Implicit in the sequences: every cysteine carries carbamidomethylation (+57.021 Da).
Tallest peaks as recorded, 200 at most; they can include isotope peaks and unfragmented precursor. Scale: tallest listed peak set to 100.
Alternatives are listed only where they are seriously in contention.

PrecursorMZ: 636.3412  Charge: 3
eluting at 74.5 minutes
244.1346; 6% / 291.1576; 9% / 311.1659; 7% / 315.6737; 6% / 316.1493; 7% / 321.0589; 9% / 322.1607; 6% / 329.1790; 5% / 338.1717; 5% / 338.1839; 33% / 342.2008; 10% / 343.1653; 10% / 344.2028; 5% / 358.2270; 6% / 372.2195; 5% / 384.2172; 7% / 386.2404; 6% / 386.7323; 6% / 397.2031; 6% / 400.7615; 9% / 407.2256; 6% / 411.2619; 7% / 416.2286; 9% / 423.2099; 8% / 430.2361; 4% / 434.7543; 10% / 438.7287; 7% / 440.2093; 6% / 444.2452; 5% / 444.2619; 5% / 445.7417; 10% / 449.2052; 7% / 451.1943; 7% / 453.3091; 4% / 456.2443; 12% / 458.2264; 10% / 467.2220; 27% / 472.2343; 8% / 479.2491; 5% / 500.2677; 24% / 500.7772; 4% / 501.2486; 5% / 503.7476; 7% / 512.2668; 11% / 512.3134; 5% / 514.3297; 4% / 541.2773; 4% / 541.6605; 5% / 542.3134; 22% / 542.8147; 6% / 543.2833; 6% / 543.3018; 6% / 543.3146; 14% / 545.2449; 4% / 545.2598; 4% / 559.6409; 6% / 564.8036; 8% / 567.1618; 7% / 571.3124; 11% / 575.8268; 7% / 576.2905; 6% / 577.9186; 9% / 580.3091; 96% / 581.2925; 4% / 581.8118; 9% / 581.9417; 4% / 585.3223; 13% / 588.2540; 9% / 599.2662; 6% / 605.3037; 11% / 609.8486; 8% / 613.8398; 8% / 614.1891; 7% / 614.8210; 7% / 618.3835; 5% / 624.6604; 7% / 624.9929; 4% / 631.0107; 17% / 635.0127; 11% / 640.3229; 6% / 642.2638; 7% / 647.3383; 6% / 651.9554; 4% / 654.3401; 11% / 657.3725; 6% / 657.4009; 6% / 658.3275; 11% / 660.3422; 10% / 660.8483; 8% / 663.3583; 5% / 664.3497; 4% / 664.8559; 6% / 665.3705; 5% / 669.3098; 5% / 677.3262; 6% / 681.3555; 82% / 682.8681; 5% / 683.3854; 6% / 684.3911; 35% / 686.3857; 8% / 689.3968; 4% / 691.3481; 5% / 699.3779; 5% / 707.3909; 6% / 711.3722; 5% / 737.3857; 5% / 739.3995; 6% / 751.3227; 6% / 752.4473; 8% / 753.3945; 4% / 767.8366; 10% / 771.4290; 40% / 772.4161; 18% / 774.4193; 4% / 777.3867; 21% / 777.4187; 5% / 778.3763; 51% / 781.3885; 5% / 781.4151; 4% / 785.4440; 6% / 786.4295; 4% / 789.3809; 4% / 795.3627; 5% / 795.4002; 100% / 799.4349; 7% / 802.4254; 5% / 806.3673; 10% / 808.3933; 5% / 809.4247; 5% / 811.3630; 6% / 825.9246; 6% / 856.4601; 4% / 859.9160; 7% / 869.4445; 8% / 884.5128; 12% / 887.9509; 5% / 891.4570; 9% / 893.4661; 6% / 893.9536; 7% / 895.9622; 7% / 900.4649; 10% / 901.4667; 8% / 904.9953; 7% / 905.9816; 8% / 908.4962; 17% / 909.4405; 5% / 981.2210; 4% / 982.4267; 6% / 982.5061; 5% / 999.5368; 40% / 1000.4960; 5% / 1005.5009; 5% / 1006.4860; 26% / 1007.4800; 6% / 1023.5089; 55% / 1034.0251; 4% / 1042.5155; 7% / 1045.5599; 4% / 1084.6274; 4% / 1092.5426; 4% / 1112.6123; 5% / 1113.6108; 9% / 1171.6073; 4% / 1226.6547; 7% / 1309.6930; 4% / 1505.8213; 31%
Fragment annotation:
mz,ion
316.1493,int(SLD)
338.1839,y2
342.2008,int(DIL)
440.2093,b4-H2O
445.7417,y7-H2O²⁺
456.2443,int(LDLN)
458.2264,b4
467.2220,y3
500.2677,b9²⁺
503.7476,y8-NH3²⁺
512.2668,y8²⁺
543.3146,a5
571.3124,b5
580.3091,y4
613.8398,b11²⁺
660.3422,y11-NH3²⁺
660.8483,y11-NH3²⁺+i
663.3583,y5-H2O
664.3497,b12²⁺
681.3555,y5
684.3911,b6
771.4290,b7
777.3867,y6-H2O
778.3763,y6-NH3
795.4002,y6
884.5128,b8
891.4570,y7-NH3
895.9622,y15-NH3²⁺
908.4962,y7
982.5061,b9-NH3
999.5368,b9
1005.5009,y8-H2O
1006.4860,y8-NH3
1023.5089,y8
1084.6274,a10
1112.6123,b10
1226.6547,b11
1309.6930,b12-H2O
Peptide: VDKDILSLDLNTLEYR
Estimated probability: 99%
Chemical formula: C84H139N21O29
Precursor error: -1.6 ppm
Cleavages seen: 11 of 15
From protein: 3-hydroxyacyl-CoA dehydrogenase, NAD-binding (Fjoh_4753, A5FAL7)
Protein's organism: Flavobacterium johnsoniae
Observed mass: 1906.002 Da

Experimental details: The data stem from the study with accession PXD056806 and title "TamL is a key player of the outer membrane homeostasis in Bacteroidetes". The sample comes from Flavobacterium johnsoniae. Sample details: medium: CYE medium. Digestion of the proteins employed trypsin. Instrument of acquisition: timsTOF Pro.